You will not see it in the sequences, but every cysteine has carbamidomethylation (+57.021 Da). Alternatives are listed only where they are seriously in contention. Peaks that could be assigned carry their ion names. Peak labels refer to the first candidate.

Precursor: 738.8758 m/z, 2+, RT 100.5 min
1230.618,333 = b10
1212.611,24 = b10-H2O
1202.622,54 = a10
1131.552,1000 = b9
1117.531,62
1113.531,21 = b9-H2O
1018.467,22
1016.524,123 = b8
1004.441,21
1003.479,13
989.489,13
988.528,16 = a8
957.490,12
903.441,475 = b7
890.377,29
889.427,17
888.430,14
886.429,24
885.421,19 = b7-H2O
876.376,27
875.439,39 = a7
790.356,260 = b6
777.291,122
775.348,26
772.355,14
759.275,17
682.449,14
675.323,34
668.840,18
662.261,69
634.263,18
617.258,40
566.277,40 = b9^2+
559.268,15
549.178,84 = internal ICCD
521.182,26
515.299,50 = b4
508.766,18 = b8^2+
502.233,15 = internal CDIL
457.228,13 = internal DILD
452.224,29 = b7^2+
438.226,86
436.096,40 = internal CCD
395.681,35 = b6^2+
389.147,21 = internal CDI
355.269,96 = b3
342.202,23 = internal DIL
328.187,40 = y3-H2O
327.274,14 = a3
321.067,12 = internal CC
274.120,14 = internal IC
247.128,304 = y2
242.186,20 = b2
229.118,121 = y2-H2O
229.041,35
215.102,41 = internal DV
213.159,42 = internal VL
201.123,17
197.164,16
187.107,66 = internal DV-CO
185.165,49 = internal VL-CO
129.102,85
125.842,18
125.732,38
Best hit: KLICCDILDVLD (confidence 99%)
Calculated monoisotopic mass: 1475.7364 Da | Error: +0.4 ppm | Bonds covered: 8 of 11 | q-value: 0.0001 | Protein: 14-3-3 protein epsilon (YWHAE, P62258) | Observed mass: 1475.737 Da

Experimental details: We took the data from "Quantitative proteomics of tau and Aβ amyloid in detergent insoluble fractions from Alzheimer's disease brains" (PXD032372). Organism(s): Homo sapiens. Sample conditions: material: frontal cortex; clinical group: Alzheimer's disease. Proteolytic enzyme: Lys-N. Peptides were fragmented with HCD and the spectra were recorded on Orbitrap Eclipse.